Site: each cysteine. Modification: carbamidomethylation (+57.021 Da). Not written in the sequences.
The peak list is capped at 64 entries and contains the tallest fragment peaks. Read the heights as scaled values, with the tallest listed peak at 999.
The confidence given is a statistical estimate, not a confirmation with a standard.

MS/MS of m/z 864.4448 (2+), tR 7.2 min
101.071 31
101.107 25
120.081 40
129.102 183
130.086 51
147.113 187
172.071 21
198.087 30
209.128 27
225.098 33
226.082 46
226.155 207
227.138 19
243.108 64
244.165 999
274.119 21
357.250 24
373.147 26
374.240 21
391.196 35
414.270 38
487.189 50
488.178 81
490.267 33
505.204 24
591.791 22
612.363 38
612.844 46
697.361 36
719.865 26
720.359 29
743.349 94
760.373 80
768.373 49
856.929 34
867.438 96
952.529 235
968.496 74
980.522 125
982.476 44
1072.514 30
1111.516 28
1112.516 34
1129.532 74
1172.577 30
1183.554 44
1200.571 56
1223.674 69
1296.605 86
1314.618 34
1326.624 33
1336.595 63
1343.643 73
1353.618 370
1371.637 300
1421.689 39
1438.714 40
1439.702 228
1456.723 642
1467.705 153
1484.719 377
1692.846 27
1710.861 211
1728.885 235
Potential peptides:
  QNFDVRPQSGANGLPK | firm, 99%
Modifications: none
Formula: C74H118N24O24
Bond coverage: 10 of 15
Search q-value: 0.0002
Precursor neutral mass: 1726.875 Da
Order not fixed by the main ion series: Q1-N2, F3-D4, V5-R6, P7-S9
Peak annotations: y1 = 147.113; y2 = 244.165; y3 = 357.250; y4 = 414.270; y12 = 1223.674; b2 = 243.108; b4 = 505.204; b6 = 760.373; b9 = 1072.514; b10 = 1129.532; b11 = 1200.571; b12 = 1314.618; b13 = 1371.637; b14 = 1484.719; y1-18 = 129.102; y1-17 = 130.086; y2-18 = 226.155; y2-17 = 227.138; b2-18 = 225.098; b2-17 = 226.082; b3-17 = 373.147; b4-18 = 487.189; b4-17 = 488.178; b6-17 = 743.349; b10-18 = 1111.516; b10-17 = 1112.516; b11-17 = 1183.554; b12-18 = 1296.605; b13-18 = 1353.618; b14-17 = 1467.705; a1 = 101.071; a11 = 1172.577; a13 = 1343.643; a14 = 1456.723; int NG = 172.071; imm K = 101.107; imm F = 120.081

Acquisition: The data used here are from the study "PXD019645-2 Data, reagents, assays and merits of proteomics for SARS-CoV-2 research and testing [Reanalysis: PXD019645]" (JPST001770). Protease: trypsin. Spectra were acquired on Orbitrap Fusion Lumos.